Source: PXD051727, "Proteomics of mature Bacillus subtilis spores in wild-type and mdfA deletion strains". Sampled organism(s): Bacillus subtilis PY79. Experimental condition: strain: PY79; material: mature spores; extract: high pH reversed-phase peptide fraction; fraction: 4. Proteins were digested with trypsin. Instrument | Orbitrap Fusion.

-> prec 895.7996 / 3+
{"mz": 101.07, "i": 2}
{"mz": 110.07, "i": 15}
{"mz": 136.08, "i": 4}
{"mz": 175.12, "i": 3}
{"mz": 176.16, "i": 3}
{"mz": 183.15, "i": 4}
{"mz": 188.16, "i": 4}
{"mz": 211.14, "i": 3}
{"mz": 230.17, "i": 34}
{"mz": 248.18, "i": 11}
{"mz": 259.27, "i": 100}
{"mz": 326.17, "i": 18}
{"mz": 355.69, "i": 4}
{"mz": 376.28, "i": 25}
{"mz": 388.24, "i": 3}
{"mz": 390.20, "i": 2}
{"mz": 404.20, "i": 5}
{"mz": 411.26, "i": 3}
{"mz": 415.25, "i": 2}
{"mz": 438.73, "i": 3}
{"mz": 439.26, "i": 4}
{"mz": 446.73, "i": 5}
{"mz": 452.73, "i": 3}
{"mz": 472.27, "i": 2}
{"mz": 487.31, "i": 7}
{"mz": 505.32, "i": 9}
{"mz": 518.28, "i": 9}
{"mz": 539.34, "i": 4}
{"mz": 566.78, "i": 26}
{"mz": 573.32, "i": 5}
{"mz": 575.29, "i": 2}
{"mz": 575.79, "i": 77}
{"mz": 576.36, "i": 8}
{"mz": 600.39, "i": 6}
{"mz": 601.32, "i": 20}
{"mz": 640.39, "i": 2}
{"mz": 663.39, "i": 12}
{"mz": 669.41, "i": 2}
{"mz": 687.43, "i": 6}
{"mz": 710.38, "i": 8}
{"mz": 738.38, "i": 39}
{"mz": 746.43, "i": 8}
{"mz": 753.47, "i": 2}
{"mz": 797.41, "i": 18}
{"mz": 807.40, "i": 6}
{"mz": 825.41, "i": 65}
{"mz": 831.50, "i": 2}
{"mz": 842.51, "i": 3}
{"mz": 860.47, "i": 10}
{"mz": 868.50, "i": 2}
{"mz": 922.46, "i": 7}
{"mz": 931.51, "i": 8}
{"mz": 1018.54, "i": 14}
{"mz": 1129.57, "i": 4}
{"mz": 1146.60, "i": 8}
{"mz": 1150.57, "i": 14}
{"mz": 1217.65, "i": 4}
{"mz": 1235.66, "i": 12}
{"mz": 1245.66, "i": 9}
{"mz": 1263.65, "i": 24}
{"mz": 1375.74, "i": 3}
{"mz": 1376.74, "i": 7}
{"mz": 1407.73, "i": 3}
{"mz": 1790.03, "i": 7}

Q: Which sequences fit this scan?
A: [TMT6plex]-GQGEHSPLDILVQSANM[Oxidation]SAEK[TMT6plex] (prob. 0.99)

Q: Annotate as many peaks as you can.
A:
101.07: imm. Q
110.07: imm. H
183.15: internal PL-CO
211.14: internal PL
230.17: intact tag
326.17: internal PLD
376.28: y1+
404.20: b6-H2O++
415.25: b2+
439.26: internal PLDI
452.73: b7-H2O++
472.27: b3+
487.31: y2-H2O+
505.32: y2+
518.28: b8++
566.78: b9-H2O++
573.32: a4+
575.79: b9++
576.36: y3+
601.32: b4+
663.39: y4+
710.38: a5+
738.38: b5+
746.43: y5-CH4SO+
797.41: a6+
807.40: b6-H2O+
825.41: b6+
860.47: y6-CH4SO+
922.46: b7+
931.51: y7-CH4SO+
1018.54: y8-CH4SO+
1146.60: y9-CH4SO+
1150.57: b9+
1235.66: a10+
1245.66: y10-CH4SO+
1263.65: b10+
1376.74: b11+
Likely also present: [TMT6plex]-ASVISHQQNETYILDLTYK[TMT6plex] (3+), giving b2+ 388.24, y2+ 539.34, b4+ 600.39, y3+ 640.39, b5+ 687.43, y4+ 753.47, y5+ 868.50